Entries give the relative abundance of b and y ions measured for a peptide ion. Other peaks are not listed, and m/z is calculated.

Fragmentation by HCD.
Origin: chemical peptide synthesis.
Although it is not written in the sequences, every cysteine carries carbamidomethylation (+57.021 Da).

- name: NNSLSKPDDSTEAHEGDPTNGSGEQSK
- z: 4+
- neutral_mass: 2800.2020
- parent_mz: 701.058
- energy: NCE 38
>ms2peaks
147.113;49 [y1+]
229.093;56 [b2+]
234.145;40 [y2+]
316.125;32 [b3+]
362.203;19 [y3+]
491.246;11 [y4+]
548.267;46 [y5+]
635.299;42 [y6+]
692.321;100 [y7+]
806.364;32 [y8+]
899.380;34 [b17++]
1004.464;15 [y10+]
$$$$

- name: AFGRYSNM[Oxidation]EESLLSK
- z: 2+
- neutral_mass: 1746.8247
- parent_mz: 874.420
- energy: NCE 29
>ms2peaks
147.113;30 [y1+]
219.113;3 [b2+]
234.145;100 [y2+]
347.229;51 [y3+]
432.235;11 [b4+]
460.313;12 [y4+]
472.208;4 [b8++]
536.729;13 [b9++]
547.345;24 [y5+]
601.251;17 [b10++]
644.767;30 [b11++]
676.388;6 [y6+]
701.309;6 [b12++]
796.374;5 [b7+]
943.409;6 [b8+]
1072.452;6 [b9+]
1201.494;15 [b10+]
1288.526;15 [b11+]
1401.610;19 [b12+]
1514.694;15 [b13+]
$$$$

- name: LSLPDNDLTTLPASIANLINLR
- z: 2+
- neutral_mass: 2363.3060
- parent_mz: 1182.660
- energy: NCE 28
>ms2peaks
175.119;3 [y1+]
201.123;1 [b2+]
288.203;1 [y2+]
314.207;1 [b3+]
402.246;5 [y3+]
515.330;3 [y4+]
628.414;2 [y5+]
742.457;2 [y6+]
755.357;2 [b7+]
813.494;5 [y7+]
868.441;1 [b8+]
926.578;2 [y8+]
969.489;1 [b9+]
1013.610;3 [y9+]
1026.060;14 [y19++]
1070.536;2 [b10+]
1082.602;3 [y20++]
1084.647;1 [y10+]
1181.700;54 [y11+]
1183.620;100 [b11+]
1294.784;7 [y12+]
1395.832;8 [y13+]
1496.880;7 [y14+]
1609.964;2 [y15+]
$$$$

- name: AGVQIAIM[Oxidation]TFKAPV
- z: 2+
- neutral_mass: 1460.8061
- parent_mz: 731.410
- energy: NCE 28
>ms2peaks
129.066;1 [b2+]
215.139;100 [y2+]
228.134;21 [b3+]
286.176;15 [y3+]
356.193;21 [b4+]
405.215;1 [y7++]
414.271;10 [y4+]
469.277;12 [b5+]
497.276;1 [y9++]
540.314;11 [b6+]
561.340;4 [y5+]
617.847;1 [y11++]
624.344;1 [b12++]
653.398;6 [b7+]
662.387;4 [y6+]
800.433;3 [b8+]
809.423;7 [y7+]
901.481;2 [b9+]
922.507;8 [y8+]
993.544;15 [y9+]
1048.550;3 [b10+]
1106.628;8 [y10+]
1176.645;3 [b11+]
1234.686;1 [y11+]
1247.682;16 [b12+]
$$$$